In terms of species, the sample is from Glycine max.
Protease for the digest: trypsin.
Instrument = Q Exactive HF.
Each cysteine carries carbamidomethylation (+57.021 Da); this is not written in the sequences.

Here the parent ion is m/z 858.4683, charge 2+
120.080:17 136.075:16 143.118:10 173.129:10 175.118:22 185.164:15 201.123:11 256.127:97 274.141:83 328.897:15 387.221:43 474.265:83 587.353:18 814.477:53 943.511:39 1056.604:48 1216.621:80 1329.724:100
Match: SSVILCLENLIGIER
Chance of being right: 0.99
Mods: only the fixed ones | Elemental formula: C74H130N20O24S | Calculated mass: 1714.9288 Da | Matched intensity: 87% | Bonds covered: 9 of 14 | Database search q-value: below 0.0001 | Order not fixed by the main ion series: S1-V3, N9-L10, G12-E14
Assignments:
175.118: y1
474.265: y4
587.353: y5
814.477: y7
943.511: y8
1056.604: y9
1216.621: y10
1329.724: y11
274.141: b3
387.221: b4
256.127: b3-H2O